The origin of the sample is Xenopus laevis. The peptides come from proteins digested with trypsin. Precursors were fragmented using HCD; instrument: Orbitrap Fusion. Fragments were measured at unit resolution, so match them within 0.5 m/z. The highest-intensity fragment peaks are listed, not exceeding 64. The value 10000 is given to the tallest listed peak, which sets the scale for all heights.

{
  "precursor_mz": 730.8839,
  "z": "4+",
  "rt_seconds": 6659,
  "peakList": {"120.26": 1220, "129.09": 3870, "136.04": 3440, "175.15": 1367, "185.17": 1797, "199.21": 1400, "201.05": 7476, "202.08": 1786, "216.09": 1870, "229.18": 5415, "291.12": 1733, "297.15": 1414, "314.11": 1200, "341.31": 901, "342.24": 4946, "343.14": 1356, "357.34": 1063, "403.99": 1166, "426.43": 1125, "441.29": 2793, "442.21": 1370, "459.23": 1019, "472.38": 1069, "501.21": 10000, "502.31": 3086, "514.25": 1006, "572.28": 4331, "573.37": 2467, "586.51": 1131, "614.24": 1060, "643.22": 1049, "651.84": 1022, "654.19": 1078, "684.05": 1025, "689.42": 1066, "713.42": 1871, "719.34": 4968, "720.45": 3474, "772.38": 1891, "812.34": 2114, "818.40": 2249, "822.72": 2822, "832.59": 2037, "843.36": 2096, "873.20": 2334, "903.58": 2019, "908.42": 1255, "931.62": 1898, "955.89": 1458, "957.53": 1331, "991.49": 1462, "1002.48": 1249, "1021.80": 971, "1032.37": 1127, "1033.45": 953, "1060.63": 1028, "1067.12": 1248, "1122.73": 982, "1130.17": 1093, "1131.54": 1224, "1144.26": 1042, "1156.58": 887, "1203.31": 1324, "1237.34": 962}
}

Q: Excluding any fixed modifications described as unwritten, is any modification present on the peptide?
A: Negative.

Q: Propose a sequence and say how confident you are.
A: DILVMASQYQQPAEKDLSAIFAPLSGK - near certain

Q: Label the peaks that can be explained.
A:
y3	291.12
y5	501.21
y7	719.34
y8	832.59
y9	903.58
y16++	822.72
y19++	1032.37
b2	229.18
b3	342.24
b4	441.29
b6	643.22
y1-H2O	129.09
b10-H2O	1131.54
a2	201.05
b5 or y6	572.28
immonium Y	136.04
y5 isotope	502.31

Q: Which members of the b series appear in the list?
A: b2, b3, b4 and b6.

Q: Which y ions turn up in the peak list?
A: y3, y5, y7, y8, y9, y16 and y19.

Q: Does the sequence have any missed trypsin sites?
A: The missed-cleavage count is 1, with no cut after K15.

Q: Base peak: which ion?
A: m/z 501.21 is identified as y5, representing the last 5 residues (PLSGK), charge 1+.